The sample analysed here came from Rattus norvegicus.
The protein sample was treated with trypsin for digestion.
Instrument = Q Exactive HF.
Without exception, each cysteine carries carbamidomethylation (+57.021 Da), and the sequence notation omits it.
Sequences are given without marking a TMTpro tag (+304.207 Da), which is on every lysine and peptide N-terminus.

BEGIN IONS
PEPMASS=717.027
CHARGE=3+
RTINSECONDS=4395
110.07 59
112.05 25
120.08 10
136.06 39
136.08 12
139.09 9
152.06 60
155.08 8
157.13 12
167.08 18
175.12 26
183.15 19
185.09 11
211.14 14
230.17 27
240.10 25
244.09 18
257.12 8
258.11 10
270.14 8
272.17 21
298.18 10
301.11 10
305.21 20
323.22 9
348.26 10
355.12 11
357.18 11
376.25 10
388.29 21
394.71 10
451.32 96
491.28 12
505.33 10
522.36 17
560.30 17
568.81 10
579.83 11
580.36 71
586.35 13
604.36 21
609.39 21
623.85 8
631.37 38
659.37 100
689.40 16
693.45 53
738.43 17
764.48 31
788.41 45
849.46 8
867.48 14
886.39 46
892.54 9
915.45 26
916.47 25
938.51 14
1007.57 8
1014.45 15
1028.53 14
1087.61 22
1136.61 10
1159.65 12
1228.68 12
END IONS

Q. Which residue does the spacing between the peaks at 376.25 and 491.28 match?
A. The gap is 115.03, which matches aspartate (D), residue mass 115.03.

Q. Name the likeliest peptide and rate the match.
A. ADS[+79.9663]VEQQDGAALEK (prob. 99%)

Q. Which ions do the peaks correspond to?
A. 244.09 = int DGA; 301.11 = int QDG; 305.21 = tag ion; 348.26 = a(1)+; 376.25 = b(1)+; 451.32 = y(1)+; 491.28 = b(2)+; 560.30 = b(3)-H3PO4+; 580.36 = y(2)+; 659.37 = b(4)-H3PO4+; 693.45 = y(3)+; 764.48 = y(4)+; 788.41 = b(5)-H3PO4+; 886.39 = b(5)+; 892.54 = y(6)+; 916.47 = b(6)-H3PO4+; 1007.57 = y(7)+; 1014.45 = b(6)+

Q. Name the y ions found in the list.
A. y1, y2, y3, y4, y6 and y7.

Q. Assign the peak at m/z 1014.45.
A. m/z 1014.45 is b(6)+: the first 6 residues (ADSVEQ), charge 1+.

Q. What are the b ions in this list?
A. b1, b2, b5 and b6.

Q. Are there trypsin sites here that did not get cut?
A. None.